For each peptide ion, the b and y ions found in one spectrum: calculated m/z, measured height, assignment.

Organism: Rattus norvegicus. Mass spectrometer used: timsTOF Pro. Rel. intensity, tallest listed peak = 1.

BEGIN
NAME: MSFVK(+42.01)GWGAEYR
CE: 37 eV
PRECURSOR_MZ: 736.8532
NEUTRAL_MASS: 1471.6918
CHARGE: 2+
338.182  0.44 (y2)
366.148  0.29 (b3)
465.217  0.26 (b4)
467.225  0.18 (y3)
538.262  0.29 (y4)
595.283  0.34 (y5)
635.322  0.30 (b5)
692.344  0.04 (b6)
781.363  0.38 (y6)
838.384  1.00 (y7)
878.423  0.11 (b7)
935.444  0.12 (b8)
1006.482  0.11 (b9)
1008.490  0.37 (y8)
1107.558  0.12 (y9)
1254.627  0.13 (y10)
1341.659  0.02 (y11)
END

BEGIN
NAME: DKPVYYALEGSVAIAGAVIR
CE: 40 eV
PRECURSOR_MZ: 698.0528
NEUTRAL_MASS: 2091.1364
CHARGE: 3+
244.129  0.16 (b2)
288.203  0.15 (y2)
293.687  0.02 (y6²⁺)
302.160  0.12 (b5²⁺)
341.182  0.02 (b3)
383.692  0.09 (b6²⁺)
387.271  0.08 (y3)
419.211  0.12 (b7²⁺)
440.250  0.30 (b4)
458.309  0.40 (y4)
515.330  0.81 (y5)
540.274  0.30 (b9²⁺)
568.785  0.18 (b10²⁺)
586.367  1.00 (y6)
603.314  0.26 (b5)
612.301  0.10 (b11²⁺)
661.835  0.09 (b12²⁺)
699.451  0.39 (y7)
753.896  0.14 (b14²⁺)
766.377  0.27 (b6)
770.488  0.61 (y8)
837.414  0.41 (b7)
869.557  0.20 (y9)
950.498  0.19 (b8)
956.589  0.08 (y10)
1013.610  0.31 (y11)
1079.541  0.09 (b9)
1136.562  0.02 (b10)
1142.653  0.09 (y12)
1223.594  0.12 (b11)
1322.663  0.02 (b12)
1393.700  0.22 (b13)
1506.784  0.05 (b14)
END

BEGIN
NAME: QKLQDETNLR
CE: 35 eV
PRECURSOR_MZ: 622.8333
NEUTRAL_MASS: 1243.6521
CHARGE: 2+
257.161  0.51 (b2)
288.203  0.95 (y2)
370.245  0.73 (b3)
402.246  0.39 (y3)
503.294  0.17 (y4)
747.363  0.44 (y6)
843.421  0.56 (b7)
875.422  0.60 (y7)
957.464  0.39 (b8)
988.506  1.00 (y8)
1070.548  0.38 (b9)
1116.601  0.42 (y9)
END

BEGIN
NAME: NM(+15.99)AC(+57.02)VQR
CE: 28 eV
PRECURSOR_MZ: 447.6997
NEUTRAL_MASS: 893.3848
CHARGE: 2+
262.086  0.11 (b2)
303.178  0.15 (y2)
333.123  0.03 (b3)
402.246  0.13 (y3)
493.153  0.08 (b4)
562.277  0.51 (y4)
592.222  0.03 (b5)
633.314  1.00 (y5)
720.280  0.05 (b6)
780.349  0.05 (y6)
END

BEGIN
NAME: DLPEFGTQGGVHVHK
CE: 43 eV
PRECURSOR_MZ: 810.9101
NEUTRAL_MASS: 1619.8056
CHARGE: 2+
229.118  0.51 (b2)
284.172  0.72 (y2)
326.171  0.45 (b3)
383.240  0.91 (y3)
455.214  0.78 (b4)
520.299  0.80 (y4)
602.282  0.98 (b5)
619.367  0.99 (y5)
676.389  0.47 (y6)
733.410  0.61 (y7)
861.469  0.60 (y8)
962.517  0.29 (y9)
1019.538  1.00 (y10)
1101.521  0.62 (b11)
1166.607  0.65 (y11)
1238.580  0.38 (b12)
1295.649  0.73 (y12)
1337.648  0.42 (b13)
1392.702  0.79 (y13)
END

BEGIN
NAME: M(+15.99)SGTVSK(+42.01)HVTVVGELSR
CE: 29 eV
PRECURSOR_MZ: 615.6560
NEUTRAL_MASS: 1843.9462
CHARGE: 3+
235.075  0.22 (b2)
393.144  0.21 (b4)
443.708  0.37 (b8²⁺)
548.809  0.35 (y10²⁺)
561.299  0.61 (y5)
593.300  0.55 (b11²⁺)
633.862  0.28 (y11²⁺)
660.367  0.40 (y6)
677.378  0.78 (y12²⁺)
726.912  0.75 (y13²⁺)
749.350  0.26 (b7)
759.436  0.31 (y7)
777.436  0.50 (y14²⁺)
805.947  1.00 (y15²⁺)
849.463  0.37 (y16²⁺)
860.484  0.34 (y8)
886.409  0.18 (b8)
959.552  0.22 (y9)
1086.525  0.22 (b10)
1266.716  0.05 (y11)
END

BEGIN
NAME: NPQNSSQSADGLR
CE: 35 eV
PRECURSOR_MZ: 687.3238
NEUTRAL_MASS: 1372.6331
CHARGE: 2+
340.162  0.79 (b3)
345.224  0.62 (y3)
454.204  0.79 (b4)
460.251  0.54 (y4)
531.289  0.62 (y5)
541.237  0.23 (b5)
618.321  0.96 (y6)
628.269  0.19 (b6)
746.379  0.22 (y7)
756.327  0.26 (b7)
833.411  0.80 (y8)
843.359  0.25 (b8)
914.396  0.23 (b9)
920.443  1.00 (y9)
1029.423  0.04 (b10)
1034.486  0.96 (y10)
1162.545  0.35 (y11)
1199.529  0.12 (b12)
END

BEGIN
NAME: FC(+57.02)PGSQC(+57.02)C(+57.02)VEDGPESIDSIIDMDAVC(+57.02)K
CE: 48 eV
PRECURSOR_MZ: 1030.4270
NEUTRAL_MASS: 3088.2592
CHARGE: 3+
307.143  0.65 (y2)
308.106  0.41 (b2)
462.181  0.65 (b4)
477.249  0.65 (y4)
549.213  0.58 (b5)
592.276  0.60 (y5)
677.271  1.00 (b6)
723.316  0.65 (y6)
837.302  0.60 (b7)
838.343  0.49 (y7)
846.895  0.58 (y15²⁺)
875.405  0.64 (y16²⁺)
951.427  0.93 (y8)
997.332  0.78 (b8)
1064.511  0.41 (y9)
1096.401  0.43 (b9)
1151.543  0.39 (y10)
1266.570  0.17 (y11)
1271.034  0.62 (y22²⁺)
1340.470  0.28 (b11)
1379.655  0.09 (y12)
1391.587  0.42 (y25²⁺)
1397.492  0.36 (b12)
1466.687  0.38 (y13)
1595.729  0.62 (y14)
END

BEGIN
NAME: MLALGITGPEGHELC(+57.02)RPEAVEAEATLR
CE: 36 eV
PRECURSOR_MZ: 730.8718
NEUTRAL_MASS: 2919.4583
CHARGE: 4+
245.132  0.84 (b2)
316.169  0.51 (b3)
460.288  0.68 (y4)
486.274  1.00 (b5)
589.330  0.64 (y5)
593.309  0.46 (y11²⁺)
660.367  0.39 (y6)
969.479  0.67 (y17²⁺)
1082.526  0.50 (y19²⁺)
1111.037  0.83 (y20²⁺)
1161.561  0.59 (y21²⁺)
1246.614  0.28 (y23²⁺)
END